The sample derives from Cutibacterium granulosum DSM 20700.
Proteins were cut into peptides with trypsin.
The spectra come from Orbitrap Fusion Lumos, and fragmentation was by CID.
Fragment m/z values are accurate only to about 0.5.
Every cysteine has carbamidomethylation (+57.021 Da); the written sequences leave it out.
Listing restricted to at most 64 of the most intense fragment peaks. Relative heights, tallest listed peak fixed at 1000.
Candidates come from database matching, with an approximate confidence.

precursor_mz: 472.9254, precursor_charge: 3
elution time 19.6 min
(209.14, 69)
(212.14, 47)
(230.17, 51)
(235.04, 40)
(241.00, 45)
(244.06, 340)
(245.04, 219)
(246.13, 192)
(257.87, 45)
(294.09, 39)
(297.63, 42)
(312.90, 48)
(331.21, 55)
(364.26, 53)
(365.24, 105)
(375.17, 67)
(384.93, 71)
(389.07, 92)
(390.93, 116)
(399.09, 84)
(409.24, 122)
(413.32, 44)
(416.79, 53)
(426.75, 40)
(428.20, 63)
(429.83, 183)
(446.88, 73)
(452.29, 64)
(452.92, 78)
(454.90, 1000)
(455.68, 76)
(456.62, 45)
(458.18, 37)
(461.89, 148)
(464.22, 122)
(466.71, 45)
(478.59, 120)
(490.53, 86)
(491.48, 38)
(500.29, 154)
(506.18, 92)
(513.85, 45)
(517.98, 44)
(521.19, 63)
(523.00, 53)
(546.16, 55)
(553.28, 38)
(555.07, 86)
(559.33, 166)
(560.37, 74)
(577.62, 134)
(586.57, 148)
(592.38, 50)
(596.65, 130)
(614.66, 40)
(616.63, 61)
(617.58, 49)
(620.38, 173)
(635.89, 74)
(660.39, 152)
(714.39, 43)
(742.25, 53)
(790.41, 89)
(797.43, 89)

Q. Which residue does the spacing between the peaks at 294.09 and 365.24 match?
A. Gap of 71.15 observed, consistent with residue mass 71.04 for alanine (A).

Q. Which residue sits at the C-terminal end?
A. Lysine, i.e. K.

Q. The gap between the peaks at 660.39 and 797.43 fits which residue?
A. For a gap of 137.04, the match is histidine (H), with residue mass 137.06.

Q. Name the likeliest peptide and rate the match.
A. HGVAVGVHTPSEVK (99%)

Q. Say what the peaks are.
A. 375.17 -> y(3); 559.33 -> y(5); 660.39 -> y(6); 797.43 -> y(7); 399.09 -> y(7)++; 294.09 -> b(3); 365.24 -> b(4); 464.22 -> b(5); 620.38 -> b(7); 429.83 -> b(9)++; 478.59 -> b(10)++; 586.57 -> b(12)++; 635.89 -> b(13)++; 560.37 -> y(5) isotope

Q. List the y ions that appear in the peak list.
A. y3, y5, y6 and y7.

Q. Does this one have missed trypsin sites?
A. Missed sites: 0.